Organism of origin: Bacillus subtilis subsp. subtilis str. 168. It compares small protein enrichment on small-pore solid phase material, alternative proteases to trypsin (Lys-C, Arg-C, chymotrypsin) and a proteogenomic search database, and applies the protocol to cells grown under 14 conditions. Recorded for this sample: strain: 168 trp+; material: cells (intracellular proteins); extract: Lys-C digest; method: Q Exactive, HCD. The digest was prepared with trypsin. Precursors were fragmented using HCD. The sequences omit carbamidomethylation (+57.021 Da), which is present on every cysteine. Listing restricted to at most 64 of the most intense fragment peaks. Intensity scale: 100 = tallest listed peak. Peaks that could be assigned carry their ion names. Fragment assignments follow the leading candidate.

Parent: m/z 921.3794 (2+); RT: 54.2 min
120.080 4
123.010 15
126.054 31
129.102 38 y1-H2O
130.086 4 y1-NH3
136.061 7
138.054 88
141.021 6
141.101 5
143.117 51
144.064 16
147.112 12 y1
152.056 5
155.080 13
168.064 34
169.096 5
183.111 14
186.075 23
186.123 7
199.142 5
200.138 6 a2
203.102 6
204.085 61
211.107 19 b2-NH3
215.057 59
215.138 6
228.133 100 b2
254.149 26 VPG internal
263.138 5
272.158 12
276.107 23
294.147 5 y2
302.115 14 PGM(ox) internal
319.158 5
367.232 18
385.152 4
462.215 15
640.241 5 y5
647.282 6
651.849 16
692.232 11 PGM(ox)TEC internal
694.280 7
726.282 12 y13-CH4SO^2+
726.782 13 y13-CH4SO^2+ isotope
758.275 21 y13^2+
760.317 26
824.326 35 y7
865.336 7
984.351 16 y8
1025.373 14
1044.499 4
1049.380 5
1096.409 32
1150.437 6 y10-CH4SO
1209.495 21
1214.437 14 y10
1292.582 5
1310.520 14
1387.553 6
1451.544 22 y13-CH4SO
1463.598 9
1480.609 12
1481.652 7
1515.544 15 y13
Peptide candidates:
* LNVPGM(ox)TECPSCGEM(ox)K - strong
Molecular formula: C72H120N20O28S4
Theoretical neutral mass: 1840.7464 Da
Backbone bonds with an ion: 8 of 15
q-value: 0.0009
Taxon: Bacillus subtilis